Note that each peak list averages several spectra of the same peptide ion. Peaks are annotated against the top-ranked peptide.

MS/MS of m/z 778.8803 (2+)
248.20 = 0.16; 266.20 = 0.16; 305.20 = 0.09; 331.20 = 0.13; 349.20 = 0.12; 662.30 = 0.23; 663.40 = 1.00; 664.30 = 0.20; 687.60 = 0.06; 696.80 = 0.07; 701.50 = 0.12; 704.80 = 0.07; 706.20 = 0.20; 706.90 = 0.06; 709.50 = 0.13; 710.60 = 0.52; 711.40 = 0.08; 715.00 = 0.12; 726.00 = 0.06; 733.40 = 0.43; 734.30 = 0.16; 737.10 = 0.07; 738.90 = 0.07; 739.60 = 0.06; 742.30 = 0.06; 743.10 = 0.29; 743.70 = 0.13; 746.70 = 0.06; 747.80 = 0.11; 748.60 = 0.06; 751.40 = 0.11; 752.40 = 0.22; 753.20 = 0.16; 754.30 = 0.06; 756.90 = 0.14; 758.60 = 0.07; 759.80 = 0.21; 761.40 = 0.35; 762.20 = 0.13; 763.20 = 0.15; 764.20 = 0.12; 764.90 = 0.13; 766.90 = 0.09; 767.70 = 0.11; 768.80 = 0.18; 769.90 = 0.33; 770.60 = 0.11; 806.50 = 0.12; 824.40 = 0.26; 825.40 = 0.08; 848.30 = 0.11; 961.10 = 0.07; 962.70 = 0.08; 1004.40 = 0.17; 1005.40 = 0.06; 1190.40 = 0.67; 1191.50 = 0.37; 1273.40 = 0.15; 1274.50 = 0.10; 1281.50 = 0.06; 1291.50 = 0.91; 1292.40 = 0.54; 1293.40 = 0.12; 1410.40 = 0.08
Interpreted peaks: 733.40 y5; 848.30 y6; 1004.40 y8; 1190.40 y9; 1291.50 y10; 710.60 y11++; 266.20 b2; 709.50 b6; 824.40 b7; 1281.50 b10; 1410.40 b11; 701.50 y11-H2O++; 248.20 b2-H2O; 349.20 b3-H2O; 806.50 b7-H2O; 769.90 parent-H2O++; 734.30 y5 13C; 825.40 b7 13C; 1005.40 y8 13C; 1191.50 y9 13C; 1292.40 y10 13C
Candidate: HKTWGVDYFFEK (prob. 99%)
Theoretical neutral mass: 1555.7460 Da | Share of listed intensity explained: 47% | Order taken from the database: G5-V6, Y8-F10

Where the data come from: Species of origin: Rattus norvegicus. The method of fragmentation was CID. Fragment m/z values are accurate only to about 0.5.